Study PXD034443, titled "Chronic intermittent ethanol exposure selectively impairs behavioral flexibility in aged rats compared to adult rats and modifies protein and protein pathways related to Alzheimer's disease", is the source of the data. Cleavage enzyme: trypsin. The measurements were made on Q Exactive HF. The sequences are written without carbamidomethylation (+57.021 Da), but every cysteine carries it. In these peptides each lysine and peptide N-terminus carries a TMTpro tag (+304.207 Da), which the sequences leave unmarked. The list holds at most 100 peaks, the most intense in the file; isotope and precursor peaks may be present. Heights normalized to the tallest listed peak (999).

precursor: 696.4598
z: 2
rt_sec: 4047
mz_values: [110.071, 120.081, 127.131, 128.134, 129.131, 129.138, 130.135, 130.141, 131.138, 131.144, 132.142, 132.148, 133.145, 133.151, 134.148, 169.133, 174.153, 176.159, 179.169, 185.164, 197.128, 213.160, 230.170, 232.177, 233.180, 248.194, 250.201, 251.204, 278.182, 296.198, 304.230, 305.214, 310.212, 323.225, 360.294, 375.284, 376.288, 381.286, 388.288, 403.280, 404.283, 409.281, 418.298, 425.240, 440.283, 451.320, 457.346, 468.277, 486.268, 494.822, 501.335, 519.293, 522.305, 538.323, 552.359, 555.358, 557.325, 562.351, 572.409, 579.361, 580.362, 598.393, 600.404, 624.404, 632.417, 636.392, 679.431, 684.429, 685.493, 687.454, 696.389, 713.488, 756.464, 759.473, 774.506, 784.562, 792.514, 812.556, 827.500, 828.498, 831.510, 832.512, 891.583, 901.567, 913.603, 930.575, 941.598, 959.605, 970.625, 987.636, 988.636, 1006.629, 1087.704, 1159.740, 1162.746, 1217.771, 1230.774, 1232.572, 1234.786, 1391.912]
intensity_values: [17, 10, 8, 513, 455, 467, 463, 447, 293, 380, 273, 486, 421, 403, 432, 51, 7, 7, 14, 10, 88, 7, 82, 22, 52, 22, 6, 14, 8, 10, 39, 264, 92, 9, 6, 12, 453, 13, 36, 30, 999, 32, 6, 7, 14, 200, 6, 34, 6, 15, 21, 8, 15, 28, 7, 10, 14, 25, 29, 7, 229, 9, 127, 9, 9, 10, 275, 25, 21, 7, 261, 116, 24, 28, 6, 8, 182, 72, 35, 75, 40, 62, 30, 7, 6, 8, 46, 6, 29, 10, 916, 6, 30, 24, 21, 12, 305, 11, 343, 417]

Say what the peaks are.
y1 451.320
y2 580.362
y3 679.431
y4 792.514
y5 891.583
y6 988.636
y6²⁺ 494.822
b1 404.283
b2 501.335
b3 600.404
b4 713.488
b5 812.556
b6 941.598
y2-H2O 562.351
y4-H2O 774.506
y6-H2O 970.625
a1 376.288
a3 572.409
a4 685.493
a5 784.562
a6 913.603
p-H2O²⁺ 687.454
p 1391.912
internal-PV-CO 169.133
internal-VI-CO 185.164
internal-PV 197.128
internal-VI 213.160
internal-PVI 310.212
internal-PVIV 409.281
internal-PVIVE 538.323
cleaved tag 305.214
reporter 127.131
reporter 128.134
reporter 129.131
reporter 129.138
reporter 130.135
reporter 130.141
reporter 131.138
reporter 131.144
reporter 132.142
reporter 132.148
reporter 133.145
reporter 133.151
reporter 134.148

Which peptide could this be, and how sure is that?
VPVIVEK [99%]

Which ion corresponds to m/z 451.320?
Peak m/z 451.320 -> y1: the last residue (K), charge 1+.

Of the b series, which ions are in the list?
b1, b2, b3, b4, b5 and b6.

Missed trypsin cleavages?
It has none.

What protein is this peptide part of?
Gamma-aminobutyric acid receptor-associated protein (Gabarap, P60517), residues 29 to 35; number of other genes with the same peptide: 4.